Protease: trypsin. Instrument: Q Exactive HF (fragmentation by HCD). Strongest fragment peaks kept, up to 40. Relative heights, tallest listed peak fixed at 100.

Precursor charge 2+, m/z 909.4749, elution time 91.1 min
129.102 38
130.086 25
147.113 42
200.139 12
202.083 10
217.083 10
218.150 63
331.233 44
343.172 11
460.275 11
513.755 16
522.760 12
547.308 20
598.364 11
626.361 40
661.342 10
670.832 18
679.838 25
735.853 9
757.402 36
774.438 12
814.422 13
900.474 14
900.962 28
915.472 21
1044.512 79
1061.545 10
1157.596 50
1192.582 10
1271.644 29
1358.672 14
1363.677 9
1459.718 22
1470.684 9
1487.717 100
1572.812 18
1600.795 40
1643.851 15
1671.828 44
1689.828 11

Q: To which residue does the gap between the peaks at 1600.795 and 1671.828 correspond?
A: The difference is 71.033, which corresponds to alanine (A), residue mass 71.037.

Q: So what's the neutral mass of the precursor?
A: The calculation (m/z − 1.00728) × 2 returns 1816.935 Da.

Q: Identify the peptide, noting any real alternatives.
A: RGELGIMGTELNSELAK - secure

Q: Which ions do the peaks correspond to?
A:
ion	m/z
y1-H2O	129.10
y1-NH3	130.09
y1	147.11
y2-H2O	200.14
NS internal	202.08
SE internal	217.08
y2	218.15
y3	331.23
b3	343.17
y4	460.28
b10-H2O++	513.76
b10++	522.76
y5	547.31
a6	598.36
b6	626.36
b13-H2O++	670.83
b13++	679.84
b14-NH3++	735.85
b7	757.40
y7	774.44
b8	814.42
precursor-H2O++	900.47
precursor-NH3++	900.96
b9	915.47
b10	1044.51
y10	1061.55
b11	1157.60
y11	1192.58
b12	1271.64
b13	1358.67
a14	1459.72
b14-NH3	1470.68
b14	1487.72
a15	1572.81
b15	1600.80
b16	1671.83

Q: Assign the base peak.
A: mz=1487.717; ion=b14; description=the first 14 residues (RGELGIMGTELNSE), charge 1+

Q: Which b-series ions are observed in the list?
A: b3, b6, b7, b8, b9, b10, b11, b12, b13, b14, b15 and b16.